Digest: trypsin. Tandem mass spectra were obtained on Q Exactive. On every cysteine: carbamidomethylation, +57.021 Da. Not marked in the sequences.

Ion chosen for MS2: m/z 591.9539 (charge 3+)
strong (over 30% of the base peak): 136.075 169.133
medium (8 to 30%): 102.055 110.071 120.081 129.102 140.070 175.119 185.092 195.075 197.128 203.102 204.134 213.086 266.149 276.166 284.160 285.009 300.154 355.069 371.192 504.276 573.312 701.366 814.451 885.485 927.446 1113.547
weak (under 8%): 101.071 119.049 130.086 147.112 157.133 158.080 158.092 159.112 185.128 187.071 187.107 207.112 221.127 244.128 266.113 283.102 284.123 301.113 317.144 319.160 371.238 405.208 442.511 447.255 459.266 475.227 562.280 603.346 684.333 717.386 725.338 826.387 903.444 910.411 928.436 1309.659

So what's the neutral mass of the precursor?
It is 1772.840 Da, since (m/z − 1.00728) × 3 gives that value.

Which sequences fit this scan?
MSHSIDTVGENVVETR
How sure: 0.99

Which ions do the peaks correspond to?
175.12,y(1)+
276.17,y(2)+
405.21,y(3)+
504.28,y(4)+
603.35,y(5)+
717.39,y(6)+
903.44,y(8)+
158.09,y(1)-NH3+
244.13,y(4)-NH3++
213.09,b(4)-H2O++
910.41,b(9)-H2O+
102.06,imm(E)
110.07,imm(H)
Another precursor seems to contribute: ADIAIQNGGGLR, 2+, precursor 592.82. Ions: b(2)+ 187.07, b(3)+ 300.15, b(4)+ 371.19, y(5)+ 459.27, y(6)+ 573.31, y(7)+ 701.37, y(8)+ 814.45, y(9)+ 885.49